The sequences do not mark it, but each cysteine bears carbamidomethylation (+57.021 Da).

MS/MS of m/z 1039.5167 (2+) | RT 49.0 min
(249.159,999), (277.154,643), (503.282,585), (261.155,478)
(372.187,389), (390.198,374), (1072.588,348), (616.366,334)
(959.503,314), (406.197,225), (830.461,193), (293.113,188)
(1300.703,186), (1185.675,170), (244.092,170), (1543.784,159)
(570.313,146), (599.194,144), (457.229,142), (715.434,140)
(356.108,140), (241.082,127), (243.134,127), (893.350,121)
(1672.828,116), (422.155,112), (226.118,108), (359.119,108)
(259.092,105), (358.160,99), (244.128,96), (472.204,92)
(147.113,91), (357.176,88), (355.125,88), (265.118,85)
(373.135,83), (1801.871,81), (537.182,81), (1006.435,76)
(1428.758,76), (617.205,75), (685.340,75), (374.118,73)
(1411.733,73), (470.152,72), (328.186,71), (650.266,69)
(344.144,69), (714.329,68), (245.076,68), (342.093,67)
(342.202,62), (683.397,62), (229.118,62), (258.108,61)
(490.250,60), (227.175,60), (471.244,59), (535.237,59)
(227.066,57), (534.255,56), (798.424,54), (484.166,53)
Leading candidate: LYEEDQDLLEDVIIENK [0.99]
PTMs: none | Monoisotopic mass: 2077.0103 Da | Matched intensity: 89% | Backbone bonds with an ion: 15 of 16 | Protein: Mg2 transporter protein CorA family protein (Cthe_2215, A3DHI8) | Location: 205-221 | Organism: Acetivibrio thermocellus | Precursor neutral mass: 2077.019 Da | Residues whose order the peaks leave open: L1-Y2
Assignments:
(249.159,999) [a(2)], (277.154,643) [b(2)], (503.282,585) [y(4)], (261.155,478) [y(2)]
(372.187,389) [y(3)-H2O], (390.198,374) [y(3)], (1072.588,348) [y(9)], (616.366,334) [y(5)]
(959.503,314) [y(8)], (406.197,225) [b(3)], (830.461,193) [y(7)], (293.113,188) [internal-YE]
(1300.703,186) [y(11)], (1185.675,170) [y(10)], (244.092,170) [internal-DQ], (1543.784,159) [y(13)]
(570.313,146) [?], (599.194,144) [?], (457.229,142) [internal-LEDV], (715.434,140) [y(6)]
(356.108,140) [internal-EED-H2O], (241.082,127) [internal-EE-H2O], (243.134,127) [internal-LE], (893.350,121) [b(7)]
(1672.828,116) [y(14)], (422.155,112) [internal-YEE], (226.118,108) [?], (359.119,108) [internal-DQD]
(259.092,105) [internal-EE], (358.160,99) [internal-LED], (244.128,96) [y(2)-NH3], (472.204,92) [internal-DQDL]
(147.113,91) [y(1)], (357.176,88) [internal-QDL], (355.125,88) [internal-EDQ-H2O], (265.118,85) [internal-YE-CO]
(373.135,83) [internal-EDQ], (1801.871,81) [y(15)], (537.182,81) [internal-YEED], (1006.435,76) [b(8)]
(1428.758,76) [y(12)], (617.205,75) [?], (685.340,75) [?], (374.118,73) [internal-EED]
(1411.733,73) [y(12)-NH3], (470.152,72) [?], (328.186,71) [internal-DVI], (650.266,69) [b(5)]
(344.144,69) [internal-EDV], (714.329,68) [?], (245.076,68) [internal-ED], (342.093,67) [?]
(342.202,62) [internal-DLL], (683.397,62) [?], (229.118,62) [internal-DL], (258.108,61) [?]
(490.250,60) [?], (227.175,60) [internal-LL], (471.244,59) [internal-DLLE], (535.237,59) [b(4)]
(227.066,57) [internal-ED-H2O], (534.255,56) [?], (798.424,54) [?], (484.166,53) [?]

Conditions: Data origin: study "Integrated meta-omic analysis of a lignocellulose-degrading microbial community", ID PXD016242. Sample details: organism: SEM1b microbial consortium (Ruminiclostridium thermocellum, Coprothermobacter proteolyticus, Methanothermobacter thermautotrophicus and others); material: cells from culture; medium: spruce cellulose medium; time: 13 h. Digested with trypsin. The mass spectrometer used was Q Exactive, with HCD as the fragmentation method.